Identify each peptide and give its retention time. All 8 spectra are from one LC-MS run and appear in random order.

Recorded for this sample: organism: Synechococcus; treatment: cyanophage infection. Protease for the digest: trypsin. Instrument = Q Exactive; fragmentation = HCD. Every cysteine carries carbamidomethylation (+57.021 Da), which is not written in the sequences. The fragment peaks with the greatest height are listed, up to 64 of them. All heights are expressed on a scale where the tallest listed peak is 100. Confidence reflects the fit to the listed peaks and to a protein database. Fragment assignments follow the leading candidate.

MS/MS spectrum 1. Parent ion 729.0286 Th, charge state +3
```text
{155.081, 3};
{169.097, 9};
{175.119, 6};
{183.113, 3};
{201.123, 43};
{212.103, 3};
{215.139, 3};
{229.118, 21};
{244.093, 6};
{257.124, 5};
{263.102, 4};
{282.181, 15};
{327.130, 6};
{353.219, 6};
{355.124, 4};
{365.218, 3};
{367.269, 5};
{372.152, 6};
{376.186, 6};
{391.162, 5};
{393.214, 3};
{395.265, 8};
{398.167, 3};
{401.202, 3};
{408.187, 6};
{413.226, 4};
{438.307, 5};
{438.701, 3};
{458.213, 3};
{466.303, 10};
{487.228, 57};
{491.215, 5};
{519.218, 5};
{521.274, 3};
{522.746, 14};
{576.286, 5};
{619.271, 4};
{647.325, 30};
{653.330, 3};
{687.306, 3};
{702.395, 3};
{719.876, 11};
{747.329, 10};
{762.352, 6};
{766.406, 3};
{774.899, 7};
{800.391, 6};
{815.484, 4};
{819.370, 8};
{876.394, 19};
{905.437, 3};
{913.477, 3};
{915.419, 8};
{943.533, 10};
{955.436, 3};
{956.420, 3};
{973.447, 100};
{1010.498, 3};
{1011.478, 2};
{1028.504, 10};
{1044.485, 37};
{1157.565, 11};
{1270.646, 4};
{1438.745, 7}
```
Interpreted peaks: 175.119: y1 +R; 413.226: y3 +TH; 576.286: y4 +Y; 647.325: y5 +A; 762.352: y6 +N(deam); 819.370: y7 +G; 876.394: y8 +G; 438.701: y8(2+); 973.447: y9 +P; 487.228: y9(2+); 1044.485: y10 +A; 522.746: y10(2+); 1157.565: y11 +I; 1270.646: y12 +L; 1438.745: y14 +PA; 719.876: y14(2+); 229.118: b2 +DL; 376.186: b3 +F; 491.215: b4 +D; 619.271: b5 +Q; 747.329: b6 +Q; 915.419: b8 +PA; 1028.504: b9 +L; 955.436: y9-H2O; 956.420: y9-NH3; 774.899: y15-H2O(2+); 1010.498: b9-H2O; 1011.478: b9-NH3; 201.123: a2; 155.081: internal PG; 169.097: internal PA; 212.103: internal PGG; 244.093: internal DQ; 257.124: internal QQ; 263.102: internal FD; 282.181: internal PAL; 327.130: internal PGGN(deam); 372.152: internal DQQ; 391.162: internal FDQ; 395.265: internal PALI; 398.167: internal PGGN(deam)A; 466.303: internal PALIA; 519.218: internal FDQQ
Ranked matches:
* DLFDQQPALIAPGGN(deam)AYTHR	99%
Eluted at 172.2 min

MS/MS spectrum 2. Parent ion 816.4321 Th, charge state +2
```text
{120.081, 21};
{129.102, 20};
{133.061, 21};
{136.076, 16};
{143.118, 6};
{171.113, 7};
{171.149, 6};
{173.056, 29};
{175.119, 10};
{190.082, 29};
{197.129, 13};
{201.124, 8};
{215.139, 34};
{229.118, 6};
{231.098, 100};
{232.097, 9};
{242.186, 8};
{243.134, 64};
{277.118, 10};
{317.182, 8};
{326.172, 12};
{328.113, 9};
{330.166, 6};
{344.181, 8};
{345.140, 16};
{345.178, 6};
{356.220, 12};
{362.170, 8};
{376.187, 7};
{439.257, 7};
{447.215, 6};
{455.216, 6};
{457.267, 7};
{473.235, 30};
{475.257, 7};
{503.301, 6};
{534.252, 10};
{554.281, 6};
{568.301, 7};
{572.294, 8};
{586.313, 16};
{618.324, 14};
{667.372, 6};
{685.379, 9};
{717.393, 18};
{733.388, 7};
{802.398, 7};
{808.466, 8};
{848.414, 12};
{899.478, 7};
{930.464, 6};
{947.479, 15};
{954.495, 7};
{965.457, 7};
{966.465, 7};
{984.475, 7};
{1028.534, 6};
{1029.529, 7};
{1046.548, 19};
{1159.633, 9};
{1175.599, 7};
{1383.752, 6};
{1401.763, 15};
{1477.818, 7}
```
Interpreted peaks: 231.098: y2 +PD; 345.140: y3 +N; 473.235: y4 +K; 733.388: y6 +FL; 848.414: y7 +D; 947.479: y8 +V; 1175.599: y10 +EV; 243.134: b2 +LE; 356.220: b3 +L; 457.267: b4 +T; 586.313: b5 +E; 685.379: b6 +V; 899.478: b8 +VD; 1046.548: b9 +F; 1159.633: b10 +L; 1401.763: b12 +KN; 328.113: y3-NH3; 930.464: y8-NH3; 1029.529: y9-NH3; 439.257: b4-H2O; 568.301: b5-H2O; 667.372: b6-H2O; 1028.534: b9-H2O; 1383.752: b12-H2O; 215.139: a2; 201.124: internal EV-CO; 229.118: internal EV; 242.186: internal LK; 326.172: internal ELT-H2O; 330.166: internal TEV; 344.181: internal ELT; 362.170: internal VDF; 376.187: internal DFL; 475.257: internal VDFL; 503.301: internal FLKN; 120.081: F immonium
Ranked matches:
* LELTEVVDFLKNPD	99%
Eluted at 227.7 min

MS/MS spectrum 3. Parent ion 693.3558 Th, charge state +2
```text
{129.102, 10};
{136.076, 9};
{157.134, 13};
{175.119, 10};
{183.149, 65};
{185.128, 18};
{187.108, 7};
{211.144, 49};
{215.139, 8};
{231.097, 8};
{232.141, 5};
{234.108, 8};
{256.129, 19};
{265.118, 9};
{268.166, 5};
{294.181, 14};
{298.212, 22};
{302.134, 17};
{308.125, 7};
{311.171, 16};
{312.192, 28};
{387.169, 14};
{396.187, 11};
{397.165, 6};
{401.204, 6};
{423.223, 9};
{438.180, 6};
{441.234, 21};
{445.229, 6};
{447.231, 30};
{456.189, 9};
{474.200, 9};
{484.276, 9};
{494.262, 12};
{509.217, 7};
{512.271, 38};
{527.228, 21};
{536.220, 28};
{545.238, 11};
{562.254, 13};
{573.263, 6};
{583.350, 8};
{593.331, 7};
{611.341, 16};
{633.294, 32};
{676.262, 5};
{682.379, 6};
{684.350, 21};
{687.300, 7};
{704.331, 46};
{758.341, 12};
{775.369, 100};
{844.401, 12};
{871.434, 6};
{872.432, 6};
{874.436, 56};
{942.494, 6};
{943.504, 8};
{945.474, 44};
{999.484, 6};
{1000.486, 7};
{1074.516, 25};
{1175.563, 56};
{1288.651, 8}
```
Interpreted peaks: 175.119: y1 +R; 232.141: y2 +G; 447.231: y4 +SQ; 562.254: y5 +D; 633.294: y6 +A; 704.331: y7 +A; 775.369: y8 +A; 874.436: y9 +V; 945.474: y10 +A; 1074.516: y11 +E; 1175.563: y12 +T; 1288.651: y13 +L; 211.144: b2 +PL; 312.192: b3 +T; 441.234: b4 +E; 512.271: b5 +A; 611.341: b6 +V; 682.379: b7 +A; 687.300: y7-NH3; 758.341: y8-NH3; 294.181: b3-H2O; 423.223: b4-H2O; 494.262: b5-H2O; 593.331: b6-H2O; 183.149: a2; 484.276: a5; 684.350: prec-H2O(2+); 215.139: internal LT; 231.097: internal TE; 302.134: internal TEA; 401.204: internal TEAV
Ranked matches:
* PLTEAVAAADSQGR	99%
Eluted at 105.0 min

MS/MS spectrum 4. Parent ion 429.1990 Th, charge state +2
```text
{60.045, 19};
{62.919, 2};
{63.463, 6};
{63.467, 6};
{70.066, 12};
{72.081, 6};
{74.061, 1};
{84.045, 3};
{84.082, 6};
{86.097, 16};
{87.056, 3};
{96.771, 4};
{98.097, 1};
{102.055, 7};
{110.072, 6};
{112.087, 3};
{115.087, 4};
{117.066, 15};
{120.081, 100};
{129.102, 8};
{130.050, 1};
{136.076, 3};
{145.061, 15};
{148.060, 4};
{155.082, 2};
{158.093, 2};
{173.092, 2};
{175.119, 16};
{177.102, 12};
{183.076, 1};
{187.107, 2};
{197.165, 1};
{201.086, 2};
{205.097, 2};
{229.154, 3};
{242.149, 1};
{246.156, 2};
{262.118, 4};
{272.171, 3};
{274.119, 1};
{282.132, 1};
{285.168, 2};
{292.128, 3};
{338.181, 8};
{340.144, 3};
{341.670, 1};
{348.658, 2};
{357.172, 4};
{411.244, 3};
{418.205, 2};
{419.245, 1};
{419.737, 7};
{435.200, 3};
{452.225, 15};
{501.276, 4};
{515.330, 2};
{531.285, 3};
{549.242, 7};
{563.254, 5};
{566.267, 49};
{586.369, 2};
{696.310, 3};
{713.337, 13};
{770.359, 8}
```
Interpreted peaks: 175.119: y1 +R; 338.181: y2 +Y; 452.225: y3 +N; 566.267: y4 +N; 713.337: y5 +F; 357.172: y5(2+); 770.359: y6 +G; 145.061: b2 +SG; 292.128: b3 +F; 158.093: y1-NH3; 435.200: y3-NH3; 549.242: y4-NH3; 696.310: y5-NH3; 348.658: y5-NH3(2+); 274.119: b3-H2O; 60.045: a1; 117.066: a2; 177.102: internal GF-CO; 205.097: internal GF; 262.118: internal FN; 87.056: N immonium; 112.087: R-NH3 immonium; 120.081: F immonium; 136.076: Y immonium
Ranked matches:
* SGFNNYR	99%
Eluted at 73.5 min

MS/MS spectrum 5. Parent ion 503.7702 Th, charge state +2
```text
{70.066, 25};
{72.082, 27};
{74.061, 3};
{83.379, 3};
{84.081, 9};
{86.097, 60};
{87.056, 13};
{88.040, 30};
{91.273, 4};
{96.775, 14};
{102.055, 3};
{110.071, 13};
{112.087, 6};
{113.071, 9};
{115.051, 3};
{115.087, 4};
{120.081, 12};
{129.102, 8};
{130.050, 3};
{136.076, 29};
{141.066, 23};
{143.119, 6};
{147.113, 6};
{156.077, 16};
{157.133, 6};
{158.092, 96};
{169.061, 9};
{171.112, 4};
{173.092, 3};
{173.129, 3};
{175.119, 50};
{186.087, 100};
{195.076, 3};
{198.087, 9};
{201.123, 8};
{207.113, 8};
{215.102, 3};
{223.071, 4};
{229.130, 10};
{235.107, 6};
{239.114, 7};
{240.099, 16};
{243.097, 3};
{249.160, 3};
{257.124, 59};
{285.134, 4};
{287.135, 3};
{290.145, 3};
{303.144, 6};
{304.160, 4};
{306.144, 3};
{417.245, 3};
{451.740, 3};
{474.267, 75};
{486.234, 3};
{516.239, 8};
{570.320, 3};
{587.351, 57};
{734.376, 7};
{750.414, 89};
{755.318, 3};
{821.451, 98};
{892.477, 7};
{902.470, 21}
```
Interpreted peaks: 175.119: y1 +R; 304.160: y2 +E; 417.245: y3 +I; 474.267: y4 +G; 587.351: y5 +L; 750.414: y6 +Y; 821.451: y7 +A; 186.087: b2 +NA; 257.124: b3 +A; 287.135: y2-NH3; 570.320: y5-NH3; 169.061: b2-NH3; 239.114: b3-H2O; 240.099: b3-NH3; 87.056: a1; 158.092: a2; 229.130: a3; 143.119: internal LG-CO; 171.112: internal LG; 207.113: internal AY-CO; 235.107: internal AY; 306.144: internal AAY; 86.097: L/I immonium; 102.055: E immonium; 112.087: R-NH3 immonium; 136.076: Y immonium
Ranked matches:
* NAAYLGIER	99%
Eluted at 110.7 min

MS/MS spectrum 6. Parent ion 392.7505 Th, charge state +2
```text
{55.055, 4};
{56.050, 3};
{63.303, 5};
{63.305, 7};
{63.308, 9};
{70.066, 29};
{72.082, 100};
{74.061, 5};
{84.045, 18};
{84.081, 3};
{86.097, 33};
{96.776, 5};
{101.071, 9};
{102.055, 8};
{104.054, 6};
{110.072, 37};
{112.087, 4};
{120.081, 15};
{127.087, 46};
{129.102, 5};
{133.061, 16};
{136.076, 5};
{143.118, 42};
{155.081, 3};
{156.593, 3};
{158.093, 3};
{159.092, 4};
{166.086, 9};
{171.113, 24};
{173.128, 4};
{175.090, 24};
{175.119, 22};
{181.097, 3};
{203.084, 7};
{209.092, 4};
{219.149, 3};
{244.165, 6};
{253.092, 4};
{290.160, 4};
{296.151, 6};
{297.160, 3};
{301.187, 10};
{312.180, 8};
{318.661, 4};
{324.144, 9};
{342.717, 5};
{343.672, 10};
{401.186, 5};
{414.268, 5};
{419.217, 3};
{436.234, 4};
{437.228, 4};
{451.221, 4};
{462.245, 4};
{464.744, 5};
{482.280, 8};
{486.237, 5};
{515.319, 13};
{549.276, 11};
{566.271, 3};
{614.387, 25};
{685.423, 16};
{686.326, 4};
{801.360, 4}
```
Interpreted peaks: 244.165: y2 +PK; 301.187: y3 +G; 414.268: y4 +L; 515.319: y5 +T; 614.387: y6 +V; 685.423: y7 +A; 171.113: b2 +VA; 129.102: y1-H2O; 143.118: a2; 127.087: internal GP-CO; 155.081: internal GP; 70.066: P immonium; 72.082: V immonium; 74.061: T immonium; 84.081: K-NH3 immonium; 86.097: L/I immonium
Ranked matches:
* VAVTLGPK	99%
Eluted at 90.5 min

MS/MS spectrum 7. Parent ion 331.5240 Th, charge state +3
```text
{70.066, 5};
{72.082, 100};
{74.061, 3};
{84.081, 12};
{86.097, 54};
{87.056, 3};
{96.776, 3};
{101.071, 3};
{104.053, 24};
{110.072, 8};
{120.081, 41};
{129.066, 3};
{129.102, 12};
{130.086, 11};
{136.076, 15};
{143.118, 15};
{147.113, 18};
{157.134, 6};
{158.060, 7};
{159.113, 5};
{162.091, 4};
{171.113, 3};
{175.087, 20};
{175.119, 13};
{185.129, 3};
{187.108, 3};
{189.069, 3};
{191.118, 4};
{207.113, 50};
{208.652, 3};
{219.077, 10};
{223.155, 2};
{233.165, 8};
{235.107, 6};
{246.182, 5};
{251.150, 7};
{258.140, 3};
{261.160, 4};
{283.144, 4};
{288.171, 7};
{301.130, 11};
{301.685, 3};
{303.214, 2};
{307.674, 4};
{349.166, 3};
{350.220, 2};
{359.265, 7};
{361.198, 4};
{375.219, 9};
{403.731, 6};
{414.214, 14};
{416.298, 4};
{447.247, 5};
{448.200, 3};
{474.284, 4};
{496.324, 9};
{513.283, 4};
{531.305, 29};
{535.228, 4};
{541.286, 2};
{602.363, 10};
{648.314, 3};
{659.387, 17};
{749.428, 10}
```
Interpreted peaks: 147.113: y1 +K; 74.061: y1(2+); 246.182: y2 +V; 359.265: y3 +L; 496.324: y4 +H; 659.387: y5 +Y; 403.731: y6(2+) +F; 447.247: y7(2+) +S; 187.108: b2 +VS; 129.102: y1-H2O; 130.086: y1-NH3; 159.113: a2; 207.113: internal SF-CO; 223.155: internal HL-CO; 235.107: internal SF; 251.150: internal HL; 301.130: internal YH; 350.220: internal HLV; 414.214: internal YHL; 448.200: internal FYH; 513.283: internal YHLV; 535.228: internal SFYH; 72.082: V immonium; 84.081: K-NH3 immonium; 86.097: L/I immonium; 110.072: H immonium; 120.081: F immonium; 136.076: Y immonium
Ranked matches:
* VSFYHLVK	99%
Eluted at 123.4 min

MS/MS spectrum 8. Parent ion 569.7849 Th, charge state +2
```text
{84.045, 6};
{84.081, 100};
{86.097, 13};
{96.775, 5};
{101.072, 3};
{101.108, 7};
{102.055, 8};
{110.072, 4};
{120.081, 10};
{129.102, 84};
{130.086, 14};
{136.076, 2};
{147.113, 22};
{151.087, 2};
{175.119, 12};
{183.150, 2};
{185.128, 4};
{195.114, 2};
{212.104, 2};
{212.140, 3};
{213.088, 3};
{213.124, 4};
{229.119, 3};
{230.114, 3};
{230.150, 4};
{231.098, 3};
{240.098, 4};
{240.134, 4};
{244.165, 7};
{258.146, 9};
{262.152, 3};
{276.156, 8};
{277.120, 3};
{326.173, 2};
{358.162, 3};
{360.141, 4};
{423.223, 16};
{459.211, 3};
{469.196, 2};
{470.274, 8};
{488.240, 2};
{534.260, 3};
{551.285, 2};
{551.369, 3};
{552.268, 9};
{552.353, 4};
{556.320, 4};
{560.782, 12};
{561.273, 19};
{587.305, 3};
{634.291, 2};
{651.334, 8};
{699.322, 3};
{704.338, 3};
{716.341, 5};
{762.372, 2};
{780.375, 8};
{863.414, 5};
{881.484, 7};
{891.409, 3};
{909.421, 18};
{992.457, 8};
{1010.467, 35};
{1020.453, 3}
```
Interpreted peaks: 147.113: y1 +K; 276.156: y2 +E; 423.223: y3 +F; 552.268: y4 +E; 651.334: y5 +V; 326.173: y5(2+); 780.375: y6 +E; 909.421: y7 +E; 1010.467: y8 +T; 230.150: b2 +KT; 488.240: b4 +EE; 587.305: b5 +V; 716.341: b6 +E; 863.414: b7 +F; 992.457: b8 +E; 129.102: y1-H2O; 130.086: y1-NH3; 258.146: y2-H2O; 534.260: y4-H2O; 762.372: y6-H2O; 891.409: y7-H2O; 212.140: b2-H2O; 213.124: b2-NH3; 699.322: b6-NH3; 101.108: a1; 560.782: prec-H2O(2+); 561.273: prec-NH3(2+); 213.088: internal TE-H2O; 229.119: internal EV; 231.098: internal TE; 277.120: internal EF; 358.162: internal EEV; 360.141: internal TEE; 459.211: internal TEEV; 84.045: E-H2O immonium; 84.081: K-NH3 immonium; 102.055: E immonium; 120.081: F immonium
Ranked matches:
* KTEEVEFEK	99%
Eluted at 71.8 min